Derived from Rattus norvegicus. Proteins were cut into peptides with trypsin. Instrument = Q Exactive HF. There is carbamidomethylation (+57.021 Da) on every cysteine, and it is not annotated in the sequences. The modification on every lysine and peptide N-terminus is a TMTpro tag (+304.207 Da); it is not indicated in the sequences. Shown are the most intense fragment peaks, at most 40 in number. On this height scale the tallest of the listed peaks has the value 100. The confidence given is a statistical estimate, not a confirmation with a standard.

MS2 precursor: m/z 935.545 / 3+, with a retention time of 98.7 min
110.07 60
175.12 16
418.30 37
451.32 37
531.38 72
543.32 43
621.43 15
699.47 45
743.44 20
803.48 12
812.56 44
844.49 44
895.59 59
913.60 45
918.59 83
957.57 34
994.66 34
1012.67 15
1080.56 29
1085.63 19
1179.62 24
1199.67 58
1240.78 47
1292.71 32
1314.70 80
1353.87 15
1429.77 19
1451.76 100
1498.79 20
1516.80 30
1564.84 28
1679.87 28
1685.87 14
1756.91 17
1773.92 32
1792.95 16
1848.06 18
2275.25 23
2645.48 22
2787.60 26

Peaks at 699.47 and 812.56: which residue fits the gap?
The residue matching the gap of 113.09 is leucine or isoleucine (L/I), residue mass 113.08.

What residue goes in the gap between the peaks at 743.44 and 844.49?
A gap of 101.05 fits threonine (T), residue mass 101.05.

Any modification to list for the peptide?
Negative.

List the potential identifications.
LLPALTVLDIHDNQLTSLPSAIR
Estimated probability: 0.99
Competing matches: n/a

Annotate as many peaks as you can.
* 110.07 = Imm-H
* 175.12 = y_1
* 418.30 = b_1
* 531.38 = b_2
* 543.32 = y_5
* 699.47 = b_4
* 743.44 = y_7
* 803.48 = b_12++
* 812.56 = b_5
* 844.49 = y_8
* 895.59 = b_6-H2O
* 913.60 = b_6
* 957.57 = y_9
* 994.66 = b_7-H2O
* 1012.67 = b_7
* 1085.63 = y_10
* 1199.67 = y_11
* 1240.78 = b_9
* 1314.70 = y_12
* 1353.87 = b_10
* 1451.76 = y_13
* 1564.84 = y_14
* 1679.87 = y_15
* 1792.95 = y_16
* 1848.06 = b_14

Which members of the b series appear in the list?
b1, b2, b4, b5, b6, b7, b9, b10, b12 and b14.

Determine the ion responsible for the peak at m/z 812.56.
m/z 812.56 is labelled b_5, which refers to the first 5 residues (LLPAL), charge 1+.